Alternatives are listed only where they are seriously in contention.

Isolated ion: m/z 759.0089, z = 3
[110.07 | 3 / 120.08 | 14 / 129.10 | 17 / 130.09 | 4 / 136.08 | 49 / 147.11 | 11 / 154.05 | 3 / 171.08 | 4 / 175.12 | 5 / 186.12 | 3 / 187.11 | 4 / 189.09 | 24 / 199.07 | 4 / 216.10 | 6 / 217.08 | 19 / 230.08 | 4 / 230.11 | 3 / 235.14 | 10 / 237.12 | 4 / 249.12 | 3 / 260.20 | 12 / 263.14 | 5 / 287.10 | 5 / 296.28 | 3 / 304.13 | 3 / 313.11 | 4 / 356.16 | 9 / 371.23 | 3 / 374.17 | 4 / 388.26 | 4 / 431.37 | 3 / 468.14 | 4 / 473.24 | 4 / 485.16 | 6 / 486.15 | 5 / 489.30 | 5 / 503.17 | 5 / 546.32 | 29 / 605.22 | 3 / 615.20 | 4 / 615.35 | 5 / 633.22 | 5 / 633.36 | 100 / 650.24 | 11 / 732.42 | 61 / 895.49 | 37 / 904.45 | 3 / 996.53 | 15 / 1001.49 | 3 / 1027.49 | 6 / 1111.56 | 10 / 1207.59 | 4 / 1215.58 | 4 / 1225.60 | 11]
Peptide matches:
#1 SEDGNFANSQNDTYVSGTQIK [near certain, 99%]
Elemental formula: C94H143N27O39 | Theoretical neutral mass: 2274.0036 Da | Matched intensity: 87% | Bonds covered: 14 of 20 | Residues whose order the peaks leave open: S1-E2, D3-N5, A7-Q10
Ions assigned: imm(F) = 120.08, y1-H2O = 129.10, y1-NH3 = 130.09, imm(Y) = 136.08, y1 = 147.11, internal-VS = 187.11, a2 = 189.09, b2-H2O = 199.07, internal-SQ = 216.10, b2 = 217.08, internal-ND = 230.08, internal-TQ = 230.11, internal-YV-CO = 235.14, y2 = 260.20, internal-YV = 263.14, internal-DGN = 287.10, y3-NH3 = 371.23, internal-SGTQ = 374.17, y3 = 388.26, b5-H2O = 485.16, b5-NH3 = 486.15, y4 = 489.30, b5 = 503.17, y5 = 546.32, y6-H2O = 615.35, b6-NH3 = 633.22, y6 = 633.36, b6 = 650.24, y7 = 732.42, y8 = 895.49, y9 = 996.53, y10 = 1111.56, y11-H2O = 1207.59, y11 = 1225.60

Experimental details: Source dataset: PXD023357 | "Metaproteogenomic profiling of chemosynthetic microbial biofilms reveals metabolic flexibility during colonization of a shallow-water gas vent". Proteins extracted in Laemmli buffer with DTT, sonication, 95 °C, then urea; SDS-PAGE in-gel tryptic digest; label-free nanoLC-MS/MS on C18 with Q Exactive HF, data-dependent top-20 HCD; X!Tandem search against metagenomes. Sample details: organism: microbial mat metagenome (Epsilon- and Gammaproteobacteria); material: filamentous microbial biofilm; setting: shallow-water marine gas vent, about 3 m depth; extract: total protein, Laemmli buffer and urea, in-gel trypsin digest; method: label-free nanoLC-MS/MS, C18, Q Exactive HF, data-dependent acquisition. Proteolysis: trypsin.